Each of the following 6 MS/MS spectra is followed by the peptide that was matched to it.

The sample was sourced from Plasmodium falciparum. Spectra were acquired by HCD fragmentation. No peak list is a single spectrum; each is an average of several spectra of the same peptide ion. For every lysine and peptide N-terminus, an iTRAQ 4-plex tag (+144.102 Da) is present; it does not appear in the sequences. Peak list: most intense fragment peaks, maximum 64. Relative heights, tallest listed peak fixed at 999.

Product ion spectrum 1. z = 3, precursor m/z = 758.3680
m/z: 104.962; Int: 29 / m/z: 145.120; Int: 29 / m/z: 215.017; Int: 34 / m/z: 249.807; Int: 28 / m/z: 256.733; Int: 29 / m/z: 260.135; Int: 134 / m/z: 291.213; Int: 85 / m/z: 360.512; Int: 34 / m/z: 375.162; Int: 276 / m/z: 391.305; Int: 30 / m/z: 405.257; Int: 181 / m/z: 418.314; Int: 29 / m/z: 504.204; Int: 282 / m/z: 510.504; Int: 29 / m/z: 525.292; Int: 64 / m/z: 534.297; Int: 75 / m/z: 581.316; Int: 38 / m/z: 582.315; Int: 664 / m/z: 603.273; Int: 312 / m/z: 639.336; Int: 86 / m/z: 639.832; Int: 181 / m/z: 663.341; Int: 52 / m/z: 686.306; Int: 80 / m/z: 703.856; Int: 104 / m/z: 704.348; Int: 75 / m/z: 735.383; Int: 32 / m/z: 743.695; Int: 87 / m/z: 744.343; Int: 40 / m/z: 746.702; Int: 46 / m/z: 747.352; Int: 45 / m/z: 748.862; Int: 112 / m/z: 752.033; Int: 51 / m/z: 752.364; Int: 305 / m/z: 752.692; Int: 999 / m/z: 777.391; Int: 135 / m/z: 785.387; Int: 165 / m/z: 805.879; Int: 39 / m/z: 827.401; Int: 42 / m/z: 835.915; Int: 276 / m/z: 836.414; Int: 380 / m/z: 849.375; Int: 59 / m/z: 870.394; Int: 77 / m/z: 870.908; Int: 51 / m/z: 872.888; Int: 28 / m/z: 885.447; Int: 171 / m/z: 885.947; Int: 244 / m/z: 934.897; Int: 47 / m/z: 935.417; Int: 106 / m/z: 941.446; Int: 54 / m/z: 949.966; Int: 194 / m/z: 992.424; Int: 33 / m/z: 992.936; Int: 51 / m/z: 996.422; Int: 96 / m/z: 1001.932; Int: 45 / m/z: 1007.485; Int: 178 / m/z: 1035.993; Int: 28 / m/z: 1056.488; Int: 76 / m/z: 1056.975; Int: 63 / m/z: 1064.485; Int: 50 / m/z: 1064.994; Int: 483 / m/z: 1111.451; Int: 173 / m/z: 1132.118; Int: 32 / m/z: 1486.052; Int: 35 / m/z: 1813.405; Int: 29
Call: DDEVTYENNKNEENK (99%)
Fragment annotation: b1 at 260.135, y1 at 291.213, b2 at 375.162, y2 at 405.257, b3 at 504.204, y6++ at 525.292, y3 at 534.297, y7++ at 582.315, b4 at 603.273, y8++ at 639.336, y4 at 663.341, b5-H2O at 686.306, y9++ at 703.856, y9++ iso1 at 704.348, b10++ at 748.862, prec-H2O+++ at 752.364, prec-NH3+++ at 752.692, y5 at 777.391, y10++ at 785.387, b11++ at 805.879, y11-NH3++ at 827.401, y11++ at 835.915, y11++ iso1 at 836.414, b6-H2O at 849.375, b12++ at 870.394, b12++ iso1 at 870.908, y12++ at 885.447, y12++ iso1 at 885.947, y13-NH3++ at 941.446, y13++ at 949.966, b7 at 996.422, y14++ at 1007.485

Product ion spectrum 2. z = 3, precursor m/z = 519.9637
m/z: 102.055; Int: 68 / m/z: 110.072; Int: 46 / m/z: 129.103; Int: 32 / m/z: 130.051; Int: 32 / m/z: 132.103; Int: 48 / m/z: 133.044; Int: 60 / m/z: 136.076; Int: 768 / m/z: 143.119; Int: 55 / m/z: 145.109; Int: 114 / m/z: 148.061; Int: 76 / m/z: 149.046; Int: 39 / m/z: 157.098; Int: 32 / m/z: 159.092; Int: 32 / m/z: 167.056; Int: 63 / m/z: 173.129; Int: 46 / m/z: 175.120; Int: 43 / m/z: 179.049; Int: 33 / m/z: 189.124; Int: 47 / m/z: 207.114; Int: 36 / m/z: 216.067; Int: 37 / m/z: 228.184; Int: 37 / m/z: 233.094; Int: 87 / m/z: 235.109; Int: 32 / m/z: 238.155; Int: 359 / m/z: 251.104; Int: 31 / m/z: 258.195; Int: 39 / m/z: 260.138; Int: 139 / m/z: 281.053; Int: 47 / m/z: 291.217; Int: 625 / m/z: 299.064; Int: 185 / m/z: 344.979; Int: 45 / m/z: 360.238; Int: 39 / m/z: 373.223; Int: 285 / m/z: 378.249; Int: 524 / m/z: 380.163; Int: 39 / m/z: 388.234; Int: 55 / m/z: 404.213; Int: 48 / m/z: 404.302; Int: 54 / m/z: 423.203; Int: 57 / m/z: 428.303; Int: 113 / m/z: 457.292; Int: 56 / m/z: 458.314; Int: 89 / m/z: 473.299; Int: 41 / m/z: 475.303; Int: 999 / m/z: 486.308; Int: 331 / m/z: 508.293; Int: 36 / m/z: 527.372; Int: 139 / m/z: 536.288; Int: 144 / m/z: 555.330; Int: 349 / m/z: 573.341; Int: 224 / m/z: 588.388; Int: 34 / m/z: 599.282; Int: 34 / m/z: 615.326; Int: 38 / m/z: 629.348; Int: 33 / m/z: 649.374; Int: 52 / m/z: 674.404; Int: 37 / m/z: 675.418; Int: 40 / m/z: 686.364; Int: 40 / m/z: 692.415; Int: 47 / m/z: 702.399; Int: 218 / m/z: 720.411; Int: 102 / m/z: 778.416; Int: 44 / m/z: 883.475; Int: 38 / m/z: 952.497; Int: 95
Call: DLISFYSLPSK (99%)
Fragment annotation: immonium Y at 136.076, tag ion at 145.109, int(SF-CO) at 207.114, int(YS-H2O) at 233.094, int(SF) at 235.109, y3++ at 238.155, int(YS) at 251.104, b1 at 260.138, y1 at 291.217, y2-H2O at 360.238, b2 at 373.223, y2 at 378.249, y3-H2O at 457.292, a3 at 458.314, y3 at 475.303, b3 at 486.308, b4-H2O at 555.330, b4 at 573.341, y4 at 588.388, y5 at 675.418, a5 at 692.415, b5-H2O at 702.399, b5 at 720.411, b6 at 883.475, b7-H2O at 952.497

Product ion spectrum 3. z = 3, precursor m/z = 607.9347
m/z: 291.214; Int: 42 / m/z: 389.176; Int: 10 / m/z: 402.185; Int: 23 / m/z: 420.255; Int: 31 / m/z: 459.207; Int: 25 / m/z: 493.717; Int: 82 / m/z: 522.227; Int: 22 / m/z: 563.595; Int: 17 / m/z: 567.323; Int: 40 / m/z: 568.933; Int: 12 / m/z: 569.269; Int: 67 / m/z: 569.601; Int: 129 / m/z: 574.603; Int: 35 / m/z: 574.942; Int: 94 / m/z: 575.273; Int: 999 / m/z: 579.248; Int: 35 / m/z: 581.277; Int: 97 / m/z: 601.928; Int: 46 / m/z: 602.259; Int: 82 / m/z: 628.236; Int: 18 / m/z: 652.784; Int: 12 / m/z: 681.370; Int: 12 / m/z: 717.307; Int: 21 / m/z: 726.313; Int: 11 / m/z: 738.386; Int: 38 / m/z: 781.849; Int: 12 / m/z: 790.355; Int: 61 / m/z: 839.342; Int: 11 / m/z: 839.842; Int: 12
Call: EDREENS[+79.9663]GNFEK (99%)
Fragment annotation: y1 at 291.214, b2 at 389.176, b5++ at 402.185, y2 at 420.255, b6++ at 459.207, b7-H3PO4++ at 493.717, b8-H3PO4++ at 522.227, y3 at 567.323, prec-H3PO4+++ at 575.273, b9-H3PO4++ at 579.248, prec-H2O+++ at 601.928, prec-NH3+++ at 602.259, b9++ at 628.236, b10-H3PO4++ at 652.784, y4 at 681.370, y10++ at 717.307, y5 at 738.386

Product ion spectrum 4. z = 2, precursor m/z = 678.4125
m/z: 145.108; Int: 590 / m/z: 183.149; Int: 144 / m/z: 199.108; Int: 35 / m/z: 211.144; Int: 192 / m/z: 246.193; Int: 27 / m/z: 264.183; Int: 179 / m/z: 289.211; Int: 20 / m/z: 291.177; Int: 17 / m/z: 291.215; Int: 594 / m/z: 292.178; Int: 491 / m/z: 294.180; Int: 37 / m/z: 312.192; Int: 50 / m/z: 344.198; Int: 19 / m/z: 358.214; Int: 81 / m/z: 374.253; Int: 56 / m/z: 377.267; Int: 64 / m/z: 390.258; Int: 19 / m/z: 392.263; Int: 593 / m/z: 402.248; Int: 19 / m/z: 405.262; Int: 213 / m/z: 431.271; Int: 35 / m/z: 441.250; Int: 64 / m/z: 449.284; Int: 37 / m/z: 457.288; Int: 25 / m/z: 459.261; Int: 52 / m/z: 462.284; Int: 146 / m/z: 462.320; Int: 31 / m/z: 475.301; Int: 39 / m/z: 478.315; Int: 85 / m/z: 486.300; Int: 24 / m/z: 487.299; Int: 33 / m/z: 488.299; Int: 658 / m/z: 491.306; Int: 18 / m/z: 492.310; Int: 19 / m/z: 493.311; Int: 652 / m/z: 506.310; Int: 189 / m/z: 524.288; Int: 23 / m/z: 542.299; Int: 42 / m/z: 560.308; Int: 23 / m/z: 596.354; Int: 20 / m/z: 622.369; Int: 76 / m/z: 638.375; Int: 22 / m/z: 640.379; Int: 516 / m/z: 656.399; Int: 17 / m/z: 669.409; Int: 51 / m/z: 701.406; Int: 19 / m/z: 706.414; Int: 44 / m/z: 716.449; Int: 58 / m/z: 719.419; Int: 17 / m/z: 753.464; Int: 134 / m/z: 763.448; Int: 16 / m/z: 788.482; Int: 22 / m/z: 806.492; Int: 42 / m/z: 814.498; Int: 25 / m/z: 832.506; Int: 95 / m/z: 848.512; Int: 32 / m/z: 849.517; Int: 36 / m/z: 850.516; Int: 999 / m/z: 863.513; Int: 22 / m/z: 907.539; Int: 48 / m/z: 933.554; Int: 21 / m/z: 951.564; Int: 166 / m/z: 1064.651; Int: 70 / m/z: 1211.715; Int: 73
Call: FLTPLFTTK (99%)
Fragment annotation: tag ion at 145.108, int(PL-CO) at 183.149, int(TP) at 199.108, int(PL) at 211.144, a1 at 264.183, y1 at 291.215, b1 at 292.178, int(LTP-H2O) at 294.180, int(LTP) at 312.192, int(PLF) at 358.214, y2-H2O at 374.253, a2 at 377.267, y2 at 392.263, b2 at 405.262, int(TPLF) at 459.261, y3-H2O at 475.301, a3 at 478.315, b3-H2O at 488.299, y3 at 493.311, b3 at 506.310, int(PLFTT) at 560.308, y4-H2O at 622.369, y4 at 640.379, prec-H2O++ at 669.409, b5 at 716.449, y5 at 753.464, y6-H2O at 832.506, y6 at 850.516, b6 at 863.513, y7-H2O at 933.554, y7 at 951.564, y8 at 1064.651

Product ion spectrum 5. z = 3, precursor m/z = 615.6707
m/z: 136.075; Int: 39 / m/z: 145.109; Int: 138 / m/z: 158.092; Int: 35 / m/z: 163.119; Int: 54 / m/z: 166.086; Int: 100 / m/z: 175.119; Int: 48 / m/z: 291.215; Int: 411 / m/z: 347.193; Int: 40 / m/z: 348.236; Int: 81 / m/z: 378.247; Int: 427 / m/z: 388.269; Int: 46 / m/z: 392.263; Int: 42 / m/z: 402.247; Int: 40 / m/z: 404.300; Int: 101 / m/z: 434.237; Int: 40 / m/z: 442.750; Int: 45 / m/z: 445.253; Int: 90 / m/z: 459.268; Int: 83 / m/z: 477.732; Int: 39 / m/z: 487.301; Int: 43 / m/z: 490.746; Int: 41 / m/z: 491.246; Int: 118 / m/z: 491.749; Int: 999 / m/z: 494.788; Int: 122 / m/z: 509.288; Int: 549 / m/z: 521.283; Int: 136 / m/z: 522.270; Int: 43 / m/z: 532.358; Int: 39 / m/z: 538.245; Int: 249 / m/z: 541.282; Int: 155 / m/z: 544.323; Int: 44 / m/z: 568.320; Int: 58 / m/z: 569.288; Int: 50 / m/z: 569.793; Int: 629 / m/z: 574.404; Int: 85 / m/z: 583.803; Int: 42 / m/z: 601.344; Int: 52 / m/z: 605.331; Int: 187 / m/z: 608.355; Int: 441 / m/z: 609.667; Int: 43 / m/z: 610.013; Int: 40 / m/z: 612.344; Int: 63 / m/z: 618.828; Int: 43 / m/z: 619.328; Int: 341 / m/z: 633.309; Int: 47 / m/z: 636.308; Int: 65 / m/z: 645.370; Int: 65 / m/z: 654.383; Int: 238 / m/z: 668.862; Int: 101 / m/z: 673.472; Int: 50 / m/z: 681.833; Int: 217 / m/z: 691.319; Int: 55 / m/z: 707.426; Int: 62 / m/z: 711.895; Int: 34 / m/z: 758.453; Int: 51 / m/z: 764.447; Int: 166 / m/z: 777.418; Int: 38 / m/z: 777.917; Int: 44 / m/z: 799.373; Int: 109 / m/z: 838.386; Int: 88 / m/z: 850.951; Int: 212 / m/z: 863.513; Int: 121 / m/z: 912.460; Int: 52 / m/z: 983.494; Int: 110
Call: FMDKGDVGVVMSK (99%)
Fragment annotation: tag ion at 145.109, y1 at 291.215, y2 at 378.247, b5++ at 434.237, int(DKG) at 445.253, b6++ at 491.749, y3 at 509.288, b3 at 538.245, b7++ at 541.282, int(KGDV) at 544.323, b8++ at 569.793, y4 at 608.355, prec-H2O+++ at 609.667, b9++ at 619.328, y10++ at 654.383, b10++ at 668.862, y5 at 707.426, y11++ at 711.895, y6 at 764.447, y12++ at 777.418, y12++ iso1 at 777.917, y7 at 863.513

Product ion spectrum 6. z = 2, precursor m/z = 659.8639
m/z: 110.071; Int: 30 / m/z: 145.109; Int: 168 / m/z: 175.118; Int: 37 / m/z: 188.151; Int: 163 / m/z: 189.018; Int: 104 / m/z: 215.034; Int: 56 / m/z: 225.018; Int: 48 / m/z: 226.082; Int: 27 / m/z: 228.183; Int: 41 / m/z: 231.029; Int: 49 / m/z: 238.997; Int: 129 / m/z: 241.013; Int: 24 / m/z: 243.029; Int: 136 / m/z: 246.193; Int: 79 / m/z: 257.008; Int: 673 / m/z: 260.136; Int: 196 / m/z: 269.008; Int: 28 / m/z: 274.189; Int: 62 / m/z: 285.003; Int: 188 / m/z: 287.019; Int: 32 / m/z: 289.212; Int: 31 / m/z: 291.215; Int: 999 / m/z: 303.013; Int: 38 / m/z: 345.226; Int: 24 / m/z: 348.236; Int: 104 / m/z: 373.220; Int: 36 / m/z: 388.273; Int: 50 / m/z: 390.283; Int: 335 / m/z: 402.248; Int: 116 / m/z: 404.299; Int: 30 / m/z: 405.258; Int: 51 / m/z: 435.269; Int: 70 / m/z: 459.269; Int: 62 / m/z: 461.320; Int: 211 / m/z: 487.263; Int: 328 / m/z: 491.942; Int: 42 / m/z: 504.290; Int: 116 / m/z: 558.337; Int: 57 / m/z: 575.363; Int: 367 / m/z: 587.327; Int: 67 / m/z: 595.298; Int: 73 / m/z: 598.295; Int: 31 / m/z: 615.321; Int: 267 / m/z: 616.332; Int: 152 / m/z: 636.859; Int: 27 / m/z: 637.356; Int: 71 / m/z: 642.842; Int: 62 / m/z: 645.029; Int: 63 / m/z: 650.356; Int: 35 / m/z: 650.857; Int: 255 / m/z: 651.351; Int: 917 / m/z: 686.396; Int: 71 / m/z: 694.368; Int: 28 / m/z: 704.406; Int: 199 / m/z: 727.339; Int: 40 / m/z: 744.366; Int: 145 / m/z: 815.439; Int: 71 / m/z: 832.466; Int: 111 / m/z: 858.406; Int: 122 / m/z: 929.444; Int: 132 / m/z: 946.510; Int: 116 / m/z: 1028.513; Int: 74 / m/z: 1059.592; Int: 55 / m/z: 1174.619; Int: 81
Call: DLNQENAVK (99%)
Fragment annotation: tag ion at 145.109, b1 at 260.136, y1-NH3 at 274.189, y1 at 291.215, a2 at 345.226, b2 at 373.220, y2 at 390.283, a3 at 459.269, y3 at 461.320, b3 at 487.263, y4-NH3 at 558.337, y4 at 575.363, a4 at 587.327, b4-NH3 at 598.295, b4 at 615.321, b4 iso1 at 616.332, prec-H2O++ at 650.857, prec-NH3++ at 651.351, y5-H2O at 686.396, y5 at 704.406, b5-NH3 at 727.339, b5 at 744.366, y6-NH3 at 815.439, y6 at 832.466, b6 at 858.406, b7 at 929.444, y7 at 946.510, b8 at 1028.513, y8 at 1059.592